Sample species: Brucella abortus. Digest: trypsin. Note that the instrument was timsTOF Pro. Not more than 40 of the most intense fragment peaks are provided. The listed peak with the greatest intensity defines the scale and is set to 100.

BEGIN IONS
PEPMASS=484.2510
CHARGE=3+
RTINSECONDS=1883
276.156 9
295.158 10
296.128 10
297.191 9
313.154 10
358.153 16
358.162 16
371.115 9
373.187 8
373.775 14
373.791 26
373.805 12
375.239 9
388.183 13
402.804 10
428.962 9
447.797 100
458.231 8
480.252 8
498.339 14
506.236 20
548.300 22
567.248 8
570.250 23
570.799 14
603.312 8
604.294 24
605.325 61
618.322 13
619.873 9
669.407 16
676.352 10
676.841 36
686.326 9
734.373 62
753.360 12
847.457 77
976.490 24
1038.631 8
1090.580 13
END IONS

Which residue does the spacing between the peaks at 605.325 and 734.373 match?
A gap of 129.048 fits glutamate (E), residue mass 129.043.

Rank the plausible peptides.
1) VFDLELEGSDKAK - near certain, 99%

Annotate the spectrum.
| m/z | ion |
|---|---|
| 358.162 | internal-DLE |
| 388.183 | internal-GSDK |
| 548.300 | y5 |
| 604.294 | b5 |
| 605.325 | y6 |
| 676.352 | y12++ |
| 734.373 | y7 |
| 847.457 | y8 |
| 976.490 | y9 |